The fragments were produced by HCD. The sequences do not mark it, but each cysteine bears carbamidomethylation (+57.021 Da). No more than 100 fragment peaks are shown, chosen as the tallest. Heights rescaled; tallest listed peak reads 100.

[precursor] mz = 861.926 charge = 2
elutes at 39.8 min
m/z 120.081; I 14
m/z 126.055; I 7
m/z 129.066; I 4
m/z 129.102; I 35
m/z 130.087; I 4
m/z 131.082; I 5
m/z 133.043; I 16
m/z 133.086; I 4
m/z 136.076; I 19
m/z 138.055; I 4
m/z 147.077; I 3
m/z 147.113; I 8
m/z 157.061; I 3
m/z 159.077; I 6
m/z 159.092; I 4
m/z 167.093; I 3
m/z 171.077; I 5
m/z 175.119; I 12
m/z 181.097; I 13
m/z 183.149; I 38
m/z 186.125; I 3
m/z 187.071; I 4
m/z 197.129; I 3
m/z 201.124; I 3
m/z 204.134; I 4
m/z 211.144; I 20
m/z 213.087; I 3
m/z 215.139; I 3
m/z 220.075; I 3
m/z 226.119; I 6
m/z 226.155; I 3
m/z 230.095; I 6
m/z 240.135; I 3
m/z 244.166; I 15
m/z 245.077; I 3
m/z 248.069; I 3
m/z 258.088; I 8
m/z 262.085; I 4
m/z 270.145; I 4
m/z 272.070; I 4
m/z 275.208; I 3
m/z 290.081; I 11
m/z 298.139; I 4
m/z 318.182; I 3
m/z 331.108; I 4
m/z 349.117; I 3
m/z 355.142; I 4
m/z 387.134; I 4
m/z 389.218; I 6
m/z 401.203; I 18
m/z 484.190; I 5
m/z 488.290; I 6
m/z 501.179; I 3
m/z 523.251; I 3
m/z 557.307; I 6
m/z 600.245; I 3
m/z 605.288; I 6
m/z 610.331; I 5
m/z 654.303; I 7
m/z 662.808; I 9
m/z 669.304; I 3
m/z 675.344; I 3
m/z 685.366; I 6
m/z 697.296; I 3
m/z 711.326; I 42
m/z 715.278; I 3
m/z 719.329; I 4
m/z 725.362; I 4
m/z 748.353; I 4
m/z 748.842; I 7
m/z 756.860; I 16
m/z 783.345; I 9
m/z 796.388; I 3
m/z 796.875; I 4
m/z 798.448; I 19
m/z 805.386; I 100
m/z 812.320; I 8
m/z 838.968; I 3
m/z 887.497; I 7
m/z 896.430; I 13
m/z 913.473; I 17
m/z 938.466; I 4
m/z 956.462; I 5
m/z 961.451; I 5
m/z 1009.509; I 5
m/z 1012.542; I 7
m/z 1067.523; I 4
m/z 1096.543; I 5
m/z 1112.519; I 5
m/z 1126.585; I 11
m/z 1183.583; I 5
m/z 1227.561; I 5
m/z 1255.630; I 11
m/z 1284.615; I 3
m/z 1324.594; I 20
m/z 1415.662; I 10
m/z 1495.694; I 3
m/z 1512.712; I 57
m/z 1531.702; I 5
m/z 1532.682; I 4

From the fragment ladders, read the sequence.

The precursor at m/z 861.926 with charge 2+ has a neutral mass of 1721.837 Da.

y series, read from the C-terminus, starting from water plus a proton (19.018):
y(n) 401.203: +382.185 = a gap, left open
y(n) 557.307: +156.104 = R
y(n) 685.366: +128.059 = Q
y(n) 798.448: +113.082 = L/I
y(n) 913.473: +115.025 = D
y(n) 1012.542: +99.069 = V
y(n) 1126.585: +114.043 = N
y(n) 1255.630: +129.045 = E
y(n) 1415.662: +160.032 = C(+57.02)
y(n) 1512.712: +97.050 = P
Step from the final y ion to the whole peptide (MH+): 210.13 = a mass that would fit L/I + P

Partial sequence: <210.13>PCENVDLQR<382.185>. Any L could be I.

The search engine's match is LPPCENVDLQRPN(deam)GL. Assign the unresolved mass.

210.13 Da is LP, whose residues add up to 210.137.
382.185 Da is PN(deam)GL, whose residues add up to 382.185.
The peptide's calculated mass is 1721.841 Da.

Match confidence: near certain, 99%
Matched peaks: 133.043 [C(cam) immonium] | 183.149 [a2] | 211.144 [b2] | 213.087 [int. PN(deam)] | 230.095 [int. PC-CO] | 258.088 [int. PC] | 262.085 [int. CE-CO] | 272.070 [int. CE-H2O] | 290.081 [int. CE] | 355.142 [int. PPC] | 387.134 [int. PCE] | 401.203 [y4] | 484.190 [int. PPCE] | 501.179 [int. PCEN] | 557.307 [y5] | 600.245 [int. PCENV] | 685.366 [y6] | 697.296 [int. PPCENV] | 748.353 [y13-NH3²⁺] | 756.860 [y13²⁺] | 796.388 [b14²⁺] | 796.875 [y14-NH3²⁺] | 798.448 [y7] | 805.386 [y14²⁺] | 913.473 [y8] | 1012.542 [y9] | 1126.585 [y10] | 1255.630 [y11] | 1415.662 [y12] | 1495.694 [y13-NH3] | 1512.712 [y13]